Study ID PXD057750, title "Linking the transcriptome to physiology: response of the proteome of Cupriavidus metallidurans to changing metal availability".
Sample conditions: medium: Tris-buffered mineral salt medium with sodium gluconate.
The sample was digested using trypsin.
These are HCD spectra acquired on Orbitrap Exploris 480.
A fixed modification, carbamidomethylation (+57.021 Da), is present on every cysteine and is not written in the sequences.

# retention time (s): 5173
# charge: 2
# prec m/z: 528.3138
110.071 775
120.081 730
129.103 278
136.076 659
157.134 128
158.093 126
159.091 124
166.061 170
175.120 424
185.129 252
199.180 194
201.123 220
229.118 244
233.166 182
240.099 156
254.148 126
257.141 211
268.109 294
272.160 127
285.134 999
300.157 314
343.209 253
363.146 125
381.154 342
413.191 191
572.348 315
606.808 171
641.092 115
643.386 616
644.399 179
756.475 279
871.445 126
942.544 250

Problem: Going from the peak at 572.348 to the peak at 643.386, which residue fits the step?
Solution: Between the peaks lies a gap of 71.038, matching alanine (A), for which the residue mass is 71.037.

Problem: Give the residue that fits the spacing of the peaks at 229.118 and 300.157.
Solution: Subtraction gives 71.039, which matches the residue mass of alanine (A) (71.037).

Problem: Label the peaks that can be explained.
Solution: 175.120: y1, 572.348: y6, 643.386: y7, 756.475: y8, 942.544: y10, 229.118: b2, 300.157: b3, 158.093: y1-NH3, 201.123: a2, 272.160: a3

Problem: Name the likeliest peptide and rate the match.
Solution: LN[Deamidated]AIAAIAAAR
How sure: very strong, 99%

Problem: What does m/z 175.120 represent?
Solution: The peak at m/z 175.120 is the ion y1, which here means the last residue (R), charge 1+.

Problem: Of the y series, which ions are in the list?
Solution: y1, y6, y7, y8 and y10.

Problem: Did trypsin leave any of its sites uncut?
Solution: No, none.

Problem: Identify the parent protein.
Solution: UDP-N-acetylmuramate--L-alanyl-gamma-D-glutamyl-meso-2,6-diaminoheptandioate ligase (mpl, Q1LIU4), residues 303 to 313.